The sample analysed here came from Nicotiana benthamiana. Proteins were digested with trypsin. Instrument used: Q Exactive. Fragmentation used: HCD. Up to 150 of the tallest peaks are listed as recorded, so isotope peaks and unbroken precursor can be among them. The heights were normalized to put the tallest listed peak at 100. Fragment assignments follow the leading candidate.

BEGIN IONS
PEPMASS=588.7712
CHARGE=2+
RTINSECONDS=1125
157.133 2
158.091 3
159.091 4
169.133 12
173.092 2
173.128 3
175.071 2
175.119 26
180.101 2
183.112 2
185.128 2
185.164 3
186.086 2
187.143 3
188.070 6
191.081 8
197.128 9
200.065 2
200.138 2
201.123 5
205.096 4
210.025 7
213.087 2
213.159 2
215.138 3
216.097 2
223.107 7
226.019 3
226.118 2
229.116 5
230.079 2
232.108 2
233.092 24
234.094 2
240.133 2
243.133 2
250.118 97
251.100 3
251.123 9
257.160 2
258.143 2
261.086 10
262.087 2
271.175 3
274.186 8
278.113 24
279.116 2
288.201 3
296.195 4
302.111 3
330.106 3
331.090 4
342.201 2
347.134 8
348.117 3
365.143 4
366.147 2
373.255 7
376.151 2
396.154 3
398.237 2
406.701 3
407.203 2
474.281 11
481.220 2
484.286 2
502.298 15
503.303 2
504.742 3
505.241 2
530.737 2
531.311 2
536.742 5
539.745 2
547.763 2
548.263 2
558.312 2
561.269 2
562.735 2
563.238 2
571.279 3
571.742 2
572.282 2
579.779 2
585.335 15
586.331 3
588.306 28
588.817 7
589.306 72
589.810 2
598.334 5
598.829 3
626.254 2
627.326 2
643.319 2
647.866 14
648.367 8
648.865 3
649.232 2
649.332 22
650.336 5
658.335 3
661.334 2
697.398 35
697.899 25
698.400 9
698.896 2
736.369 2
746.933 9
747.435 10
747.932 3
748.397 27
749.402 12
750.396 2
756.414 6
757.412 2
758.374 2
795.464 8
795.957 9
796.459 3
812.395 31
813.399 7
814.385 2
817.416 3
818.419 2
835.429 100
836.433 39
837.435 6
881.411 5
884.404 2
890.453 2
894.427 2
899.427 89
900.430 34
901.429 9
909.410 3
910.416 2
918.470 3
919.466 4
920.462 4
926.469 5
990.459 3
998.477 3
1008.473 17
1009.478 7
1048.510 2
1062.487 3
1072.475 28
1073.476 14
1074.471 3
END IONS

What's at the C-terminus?
Arginine, R.

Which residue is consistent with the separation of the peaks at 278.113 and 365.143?
The gap amounts to 87.030; the matching residue is serine (S) at residue mass 87.032.

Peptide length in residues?
Peptide length = 9 residues.

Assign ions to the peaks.
175.119 is y1 +R | 274.186 is y2 +V | 373.255 is y3 +V | 502.298 is y4 +E | 649.332 is y5 +M[+15.9949] | 812.395 is y6 +Y | 406.701 is y6^2+ | 899.427 is y7 +S | 1062.487 is y8 +Y | 278.113 is b2 +NY | 365.143 is b3 +S | 158.091 is y1-17 | 257.160 is y2-17 | 484.286 is y4-18 | 585.335 is y5-64 | 748.397 is y6-64 | 835.429 is y7-64 | 881.411 is y7-18 | 261.086 is b2-17 | 347.134 is b3-18 | 348.117 is b3-17 | 250.118 is a2 | 201.123 is internal EV-28 | 223.107 is internal YS-28 | 229.116 is internal EV | 233.092 is internal YS-18 | 251.100 is internal YS | 376.151 is internal M[+15.9949]EV | 234.094 is internal YS-18 13C | 251.123 is a2 13C | 262.087 is b2-17 13C | 279.116 is b2 13C | 366.147 is b3 13C | 407.203 is y6^2+ 13C | 503.303 is y4 13C | 650.336 is y5 13C | 749.402 is y6-64 13C | 813.399 is y6 13C | 836.433 is y7-64 13C | 837.435 is y7-64 13C2 | 900.430 is y7 13C | 901.429 is y7 13C2

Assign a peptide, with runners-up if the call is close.
* NYSYM[+15.9949]EVVR [99%]

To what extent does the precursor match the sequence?
The error is -0.2 ppm, given a calculated m/z of 588.7713.

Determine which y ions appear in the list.
y1, y2, y3, y4, y5, y6, y7 and y8.